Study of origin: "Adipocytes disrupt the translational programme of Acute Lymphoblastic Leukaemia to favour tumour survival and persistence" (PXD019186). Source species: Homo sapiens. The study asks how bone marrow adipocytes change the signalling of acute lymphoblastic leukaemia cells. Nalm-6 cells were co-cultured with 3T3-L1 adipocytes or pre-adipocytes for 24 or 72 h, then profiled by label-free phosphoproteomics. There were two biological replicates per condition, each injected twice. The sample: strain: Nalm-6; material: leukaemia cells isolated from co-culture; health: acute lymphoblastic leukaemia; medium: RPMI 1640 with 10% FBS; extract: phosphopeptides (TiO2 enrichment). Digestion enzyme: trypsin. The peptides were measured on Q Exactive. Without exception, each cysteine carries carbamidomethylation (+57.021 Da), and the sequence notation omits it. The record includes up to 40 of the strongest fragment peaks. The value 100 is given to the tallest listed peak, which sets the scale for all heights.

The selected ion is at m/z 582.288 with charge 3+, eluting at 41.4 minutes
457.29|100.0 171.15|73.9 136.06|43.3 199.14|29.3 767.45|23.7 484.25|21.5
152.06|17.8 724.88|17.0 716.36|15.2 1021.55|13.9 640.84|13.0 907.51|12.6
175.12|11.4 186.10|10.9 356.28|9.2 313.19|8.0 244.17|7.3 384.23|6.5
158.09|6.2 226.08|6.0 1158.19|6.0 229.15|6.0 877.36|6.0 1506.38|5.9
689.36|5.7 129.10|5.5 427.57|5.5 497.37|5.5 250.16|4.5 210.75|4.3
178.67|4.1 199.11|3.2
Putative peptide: VVNANQNAS(ph)PNVPGKR
Confidence: very high, 99%
Modified residues: phosphorylation on S9; Elemental formula: C69H118N25O26P; Calculated mass: 1743.8417 Da; Intensity explained: 61%; Bond coverage: 6 of 15; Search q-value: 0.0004; From protein: MAX gene-associated protein (MGA, Q8IWI9); Organism: Homo sapiens; Measured neutral mass: 1743.842 Da
Assigned peaks: 158.09 = y_1-NH3+, 171.15 = a_2+, 175.12 = y_1+, 199.14 = b_2+, 229.15 = y_4++, 313.19 = b_3+, 384.23 = b_4+, 457.29 = y_4+, 724.88 = y_14-H3PO4++, 767.45 = y_7+, 907.51 = y_9-H3PO4+, 1021.55 = y_10-H3PO4+